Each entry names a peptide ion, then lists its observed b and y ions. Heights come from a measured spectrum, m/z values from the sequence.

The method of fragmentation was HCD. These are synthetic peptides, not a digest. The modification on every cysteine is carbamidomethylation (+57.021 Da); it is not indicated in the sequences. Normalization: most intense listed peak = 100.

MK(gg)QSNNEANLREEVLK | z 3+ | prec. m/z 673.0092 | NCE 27
147.11 -> 12 y_1
260.20 -> 8 y_2
359.27 -> 3 y_3
374.19 -> 18 b_2
473.71 -> 1 b_7^2+
488.31 -> 2 y_4
502.24 -> 11 b_3
536.31 -> 5 y_9^2+
600.83 -> 1 y_10^2+
657.85 -> 5 y_11^2+
714.88 -> 8 y_12^2+
758.39 -> 54 y_13^2+
822.42 -> 100 y_14^2+
829.88 -> 9 b_13^2+
879.42 -> 15 b_14^2+
935.96 -> 9 b_15^2+
943.49 -> 13 y_15^2+
1000.58 -> 2 y_8
1071.62 -> 3 y_9

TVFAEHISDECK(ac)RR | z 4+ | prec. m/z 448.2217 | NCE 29
175.12 -> 6 y_1
201.12 -> 24 b_2
331.18 -> 8 y_4^2+
395.70 -> 35 y_5^2+
414.87 -> 47 y_9^3+
453.22 -> 6 y_6^2+
457.89 -> 14 y_10^3+
481.57 -> 39 y_11^3+
496.73 -> 59 y_7^2+
530.59 -> 100 y_12^3+
553.27 -> 74 y_8^2+
563.61 -> 4 y_13^3+
621.80 -> 74 y_9^2+
686.33 -> 60 y_10^2+
721.84 -> 49 y_11^2+
730.33 -> 2 b_12^2+
790.40 -> 3 y_5
795.38 -> 5 y_12^2+

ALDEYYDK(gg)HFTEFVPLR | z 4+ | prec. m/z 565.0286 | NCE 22
175.12 -> 2 y_1
185.13 -> 13 b_2
193.13 -> 21 y_3^2+
242.67 -> 2 y_4^2+
288.20 -> 2 y_2
300.16 -> 4 b_3
385.26 -> 100 y_3
429.20 -> 2 b_4
484.32 -> 5 y_4
591.93 -> 3 b_13^3+
592.26 -> 8 b_5
610.31 -> 6 y_13^3+
624.95 -> 1 b_14^3+
625.28 -> 2 b_9^2+
631.39 -> 6 y_5
653.32 -> 2 y_14^3+
691.66 -> 51 y_15^3+
694.38 -> 2 y_10^2+
729.36 -> 8 y_16^3+
749.34 -> 1 b_11^2+
751.89 -> 3 y_11^2+
755.32 -> 2 b_6
760.44 -> 2 y_6
813.86 -> 12 b_12^2+
833.42 -> 7 y_12^2+
861.48 -> 1 y_7
870.35 -> 1 b_7
887.39 -> 47 b_13^2+
914.95 -> 6 y_13^2+
936.93 -> 4 b_14^2+